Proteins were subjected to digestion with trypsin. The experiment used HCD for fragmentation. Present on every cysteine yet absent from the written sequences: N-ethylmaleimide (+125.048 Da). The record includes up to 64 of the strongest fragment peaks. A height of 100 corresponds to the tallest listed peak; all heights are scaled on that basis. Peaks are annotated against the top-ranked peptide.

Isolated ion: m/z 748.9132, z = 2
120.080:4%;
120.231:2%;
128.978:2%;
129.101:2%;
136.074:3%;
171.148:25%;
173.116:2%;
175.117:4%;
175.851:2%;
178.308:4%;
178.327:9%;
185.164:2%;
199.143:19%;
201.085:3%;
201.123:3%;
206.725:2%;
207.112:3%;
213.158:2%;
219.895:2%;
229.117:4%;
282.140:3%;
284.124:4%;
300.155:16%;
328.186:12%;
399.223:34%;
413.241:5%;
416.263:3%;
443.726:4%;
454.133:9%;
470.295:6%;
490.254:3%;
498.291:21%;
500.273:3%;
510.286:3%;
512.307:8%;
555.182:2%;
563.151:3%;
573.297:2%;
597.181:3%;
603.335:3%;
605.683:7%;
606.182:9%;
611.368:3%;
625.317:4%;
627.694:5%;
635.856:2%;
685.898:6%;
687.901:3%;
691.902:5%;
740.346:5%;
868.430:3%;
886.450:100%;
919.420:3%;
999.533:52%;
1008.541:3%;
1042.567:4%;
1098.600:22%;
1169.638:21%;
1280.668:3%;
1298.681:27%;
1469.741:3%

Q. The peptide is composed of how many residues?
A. Number of residues: 14.

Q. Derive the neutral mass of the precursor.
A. Computed: 1495.812 Da. Method: (m/z − 1.00728) × 2.

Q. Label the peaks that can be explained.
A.
129.101 y1-H2O+
171.148 a2+
185.164 int(VI-CO)
199.143 b2+
201.085 int(EA)
201.123 int(VE-CO)
213.158 int(VI)
229.117 int(VE)
284.124 int(PAN[+0.9840])
300.155 int(VEA)
328.186 b3+
399.223 b4+
413.241 int(EAVI)
443.726 y8++
470.295 a5+
490.254 y4+
498.291 b5+
500.273 y9++
603.335 y5+
625.317 int(PAN[+0.9840]LLD)
886.450 y8+
999.533 y9+
1098.600 y10+
1169.638 y11+
1280.668 y12-H2O+
1298.681 y12+

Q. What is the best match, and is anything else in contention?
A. VVEAVIPAN[+0.9840]LLDDK
Confidence: strong, 95%

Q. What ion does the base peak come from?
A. The peak at m/z 886.450 is y8+: the last 8 residues (PANLLDDK), charge 1+.